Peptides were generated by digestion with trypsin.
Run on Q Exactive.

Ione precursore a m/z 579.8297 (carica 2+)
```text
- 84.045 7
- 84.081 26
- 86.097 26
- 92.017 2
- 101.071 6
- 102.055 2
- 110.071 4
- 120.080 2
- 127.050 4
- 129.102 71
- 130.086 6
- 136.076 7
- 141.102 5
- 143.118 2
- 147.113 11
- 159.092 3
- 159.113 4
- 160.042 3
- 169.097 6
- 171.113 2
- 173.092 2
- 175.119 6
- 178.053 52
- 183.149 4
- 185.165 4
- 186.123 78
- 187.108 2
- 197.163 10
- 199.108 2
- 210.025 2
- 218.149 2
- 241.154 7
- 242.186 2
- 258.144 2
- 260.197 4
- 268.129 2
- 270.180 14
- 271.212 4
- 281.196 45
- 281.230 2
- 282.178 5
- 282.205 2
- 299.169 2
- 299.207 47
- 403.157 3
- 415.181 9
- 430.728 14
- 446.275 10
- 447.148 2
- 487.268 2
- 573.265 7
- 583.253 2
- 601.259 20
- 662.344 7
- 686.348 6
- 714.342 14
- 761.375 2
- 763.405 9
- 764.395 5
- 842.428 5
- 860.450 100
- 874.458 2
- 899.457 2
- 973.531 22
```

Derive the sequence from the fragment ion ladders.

In neutral form, the 2+ precursor at m/z 579.8297 has a mass of 1157.645 Da.

y ladder as read from the C-terminus, with water plus a proton (19.018) as the base:
y1 147.113: +128.095 = K
y2 260.197: +113.084 = L/I
y3 446.275: +186.078 = W
y5 662.344: +216.069 = a gap that fits D + T, or E + S (order open)
y6 763.405: +101.061 = T
y7 860.450: +97.045 = P
y8 973.531: +113.081 = L/I
What remains between the final y ion and the whole peptide (MH+)? 185.12 = a gap that fits G + K (order open)

From the N-terminus, the b series, with one proton (1.007) as its origin:
b2 186.123: +185.116 = a gap that fits G + K (order open)
b3 299.207: +113.084 = L/I
b(n) 899.457: +600.250 = a gap, left open
What is left from the last b ion to MH+ less water: 241.18 = a gap that fits K + L/I (order open)

What the steps support is {185.116}LPT{216.069}WLK; they leave the rest open. L stands for leucine or isoleucine, which have the same mass.

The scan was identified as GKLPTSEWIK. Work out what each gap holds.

The gap of 185.116 is GK, calculated 185.116.
The gap of 216.069 is SE, calculated 216.075.
Whole peptide: calculated 1157.644 Da, measured 1157.645.

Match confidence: 99%
Peak annotations:
* 84.045 = Imm-E-H2O
* 84.081 = Imm-K-NH3
* 86.097 = Imm-L/I
* 102.055 = Imm-E
* 129.102 = y1-H2O
* 130.086 = y1-NH3
* 147.113 = y1
* 159.092 = Imm-W
* 169.097 = b2-NH3
* 171.113 = int. PT-CO
* 186.123 = b2
* 199.108 = int. PT
* 242.186 = y2-H2O
* 260.197 = y2
* 271.212 = a3
* 281.196 = b3-H2O
* 282.178 = b3-NH3
* 299.207 = b3
* 403.157 = int. SEW
* 415.181 = int. PTSE
* 430.728 = y7++
* 446.275 = y3
* 487.268 = y8++
* 601.259 = int. PTSEW
* 662.344 = y5
* 714.342 = int. PTSEWI
* 763.405 = y6
* 842.428 = y7-H2O
* 860.450 = y7
* 899.457 = b8
* 973.531 = y8